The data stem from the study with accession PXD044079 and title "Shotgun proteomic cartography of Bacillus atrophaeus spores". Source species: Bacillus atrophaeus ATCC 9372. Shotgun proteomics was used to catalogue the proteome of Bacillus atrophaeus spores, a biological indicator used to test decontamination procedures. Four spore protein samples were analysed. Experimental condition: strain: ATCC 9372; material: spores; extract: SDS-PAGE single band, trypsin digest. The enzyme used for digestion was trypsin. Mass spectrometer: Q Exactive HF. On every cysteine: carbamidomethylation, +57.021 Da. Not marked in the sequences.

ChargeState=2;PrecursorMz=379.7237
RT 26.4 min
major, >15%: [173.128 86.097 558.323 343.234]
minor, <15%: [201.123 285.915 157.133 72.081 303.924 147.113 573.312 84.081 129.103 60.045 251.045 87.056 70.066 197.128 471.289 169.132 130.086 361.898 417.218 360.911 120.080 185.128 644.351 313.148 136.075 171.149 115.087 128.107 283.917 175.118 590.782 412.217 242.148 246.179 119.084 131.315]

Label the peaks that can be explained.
{"147.11": "y1", "246.18": "y2", "343.23": "y3", "471.29": "y5", "558.32": "y6", "201.12": "b2", "129.10": "y1-H2O", "130.09": "y1-NH3", "60.05": "a1", "173.13": "a2", "169.13": "int PV-CO", "197.13": "int PV", "313.15": "int SGAP", "70.07": "P immonium", "72.08": "V immonium", "84.08": "K-NH3 immonium", "86.10": "L/I immonium"}

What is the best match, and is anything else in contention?
SLSGAPVK
Probability correct: 99%

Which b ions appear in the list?
b2.

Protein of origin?
Transporter involved in surfactin self-resistance (BATR1942_00890, A0ABM5LTE9), residues 530 to 537.

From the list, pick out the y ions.
y1, y2, y3, y5 and y6.